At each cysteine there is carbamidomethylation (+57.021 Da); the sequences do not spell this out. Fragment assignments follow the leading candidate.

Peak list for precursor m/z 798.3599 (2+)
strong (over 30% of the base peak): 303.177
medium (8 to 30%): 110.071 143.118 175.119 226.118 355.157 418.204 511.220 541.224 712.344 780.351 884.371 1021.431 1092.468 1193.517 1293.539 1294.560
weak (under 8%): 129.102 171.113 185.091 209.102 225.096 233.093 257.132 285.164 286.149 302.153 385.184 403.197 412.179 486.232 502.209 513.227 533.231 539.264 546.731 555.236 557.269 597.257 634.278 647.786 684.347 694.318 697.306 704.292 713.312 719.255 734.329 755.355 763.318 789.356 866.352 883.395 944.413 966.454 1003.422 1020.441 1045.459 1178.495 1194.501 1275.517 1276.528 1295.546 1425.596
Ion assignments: 175.119 = y1 +R | 303.177 = y2 +Q | 418.204 = y3 +D | 533.231 = y4 +N(+0.98) | 634.278 = y5 +T | 884.371 = y7 +SY | 1021.431 = y8 +H | 511.220 = y8²⁺ | 1092.468 = y9 +A | 1193.517 = y10 +T | 597.257 = y10²⁺ | 1294.560 = y11 +T | 647.786 = y11²⁺ | 1425.596 = y12 +M | 713.312 = y12²⁺ | 171.113 = b2 +GL | 302.153 = b3 +M | 403.197 = b4 +T | 712.344 = b7 +TAH | 1293.539 = b12 | 286.149 = y2-NH3 | 1003.422 = y8-H2O | 502.209 = y8-H2O²⁺ | 557.269 = b6-H2O | 143.118 = a2 | 684.347 = a7 | 789.356 = precursor-H2O²⁺ | 209.102 = int. AH | 225.096 = int. HS | 233.093 = int. MT | 110.071 = imm. H
Top candidate: GLMTTAHSYTN(+0.98)DQR (almost certain)
PTMs: deamidation on N11
Elemental formula: C65H102N20O25S
Calculated monoisotopic mass: 1594.7046 Da
Error: +0.4 ppm
Bond coverage: 11 of 13
Observed mass: 1594.705 Da
Residues the ladder does not order: G1-L2, S8-Y9

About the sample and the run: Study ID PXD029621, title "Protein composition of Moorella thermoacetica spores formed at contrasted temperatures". Sample organism: Moorella thermoacetica ATCC 39073. Spores lysed by bead beating, proteins given a short SDS-PAGE migration and in-gel trypsin digestion; nanoLC C18 75-min gradient on a Q Exactive Plus, data-dependent HCD, label-free spectral counting. Conditions of this sample: strain: ATCC 39073; material: spores; treatment: sporulation at 55 °C; medium: meat liver agar; extract: total spore protein extract. Proteins were cut into peptides with trypsin. Instrument: Exactive Plus (fragmentation by HCD).